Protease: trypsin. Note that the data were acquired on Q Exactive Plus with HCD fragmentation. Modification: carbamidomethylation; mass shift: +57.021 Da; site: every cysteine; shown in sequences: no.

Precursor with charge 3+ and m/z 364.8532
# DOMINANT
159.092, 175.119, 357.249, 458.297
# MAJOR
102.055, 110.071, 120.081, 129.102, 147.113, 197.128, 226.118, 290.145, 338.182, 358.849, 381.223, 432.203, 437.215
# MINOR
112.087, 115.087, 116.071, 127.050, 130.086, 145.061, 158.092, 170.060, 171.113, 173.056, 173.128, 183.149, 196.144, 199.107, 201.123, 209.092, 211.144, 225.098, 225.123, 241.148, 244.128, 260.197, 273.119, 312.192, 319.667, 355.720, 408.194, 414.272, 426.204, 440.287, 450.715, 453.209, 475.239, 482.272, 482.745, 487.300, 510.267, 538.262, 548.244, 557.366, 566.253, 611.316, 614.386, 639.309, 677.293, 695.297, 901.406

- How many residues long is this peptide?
  8 amino acid residues.

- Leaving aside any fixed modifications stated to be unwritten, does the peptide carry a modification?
  No.

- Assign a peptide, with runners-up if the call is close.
  #1 QLREEFDR 99%

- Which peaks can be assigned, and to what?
  175.119 (y1), 358.849 (precursor-H2O+++), 120.081 (F immonium), 290.145 (y2), 437.215 (y3), 381.223 (b3-NH3), 102.055 (E immonium), 510.267 (b4-NH3), 112.087 (R-NH3 immonium), 639.309 (b5-NH3), 158.092 (y1-NH3), 482.745 (y7++), 426.204 (y6++), 566.253 (y4), 548.244 (y4-H2O), 695.297 (y5), 273.119 (y2-NH3), 319.667 (b5-H2O++), 225.123 (b2-NH3), 450.715 (b7-H2O++), 677.293 (y5-H2O), 901.406 (b7-NH3)